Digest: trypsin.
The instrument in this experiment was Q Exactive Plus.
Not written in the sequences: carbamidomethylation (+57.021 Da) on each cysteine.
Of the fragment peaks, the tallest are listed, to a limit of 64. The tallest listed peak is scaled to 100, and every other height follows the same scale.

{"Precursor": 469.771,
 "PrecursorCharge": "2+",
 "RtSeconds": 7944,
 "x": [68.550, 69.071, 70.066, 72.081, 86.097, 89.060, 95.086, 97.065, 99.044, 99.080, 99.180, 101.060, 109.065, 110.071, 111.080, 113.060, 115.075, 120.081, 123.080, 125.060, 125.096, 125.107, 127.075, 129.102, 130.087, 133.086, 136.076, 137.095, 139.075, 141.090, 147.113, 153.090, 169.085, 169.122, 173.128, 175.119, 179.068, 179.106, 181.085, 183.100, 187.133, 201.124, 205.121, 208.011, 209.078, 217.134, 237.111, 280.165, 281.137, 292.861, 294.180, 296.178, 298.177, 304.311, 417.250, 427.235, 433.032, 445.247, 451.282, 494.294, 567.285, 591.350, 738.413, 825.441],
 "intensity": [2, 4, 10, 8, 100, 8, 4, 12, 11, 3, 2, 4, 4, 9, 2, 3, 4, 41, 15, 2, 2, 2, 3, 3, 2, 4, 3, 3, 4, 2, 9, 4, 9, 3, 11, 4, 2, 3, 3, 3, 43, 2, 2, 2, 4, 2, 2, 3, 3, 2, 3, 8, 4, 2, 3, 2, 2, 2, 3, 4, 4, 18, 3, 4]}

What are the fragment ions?
y1 +K (147.113), y2 +F (294.180), y4 +SL (494.294), y5 +P (591.350), y5++ (296.178), y6 +F (738.413), y7 +S (825.441), b2 +LS (201.124), b4 +FP (445.247), y1-H2O (129.102), y1-NH3 (130.087), b4-H2O (427.235), a2 (173.128), a4 (417.250), internal PSL-H2O (280.165), internal PSL (298.177), immonium P (70.066), immonium L/I (86.097), immonium F (120.081)

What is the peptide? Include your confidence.
LSFPSLFK
Confidence: secure

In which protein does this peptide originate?
AP-5 complex subunit zeta-1 (Ap5z1, Q3U829), residues 430 to 437 (not unique: other genes encoding it, 1).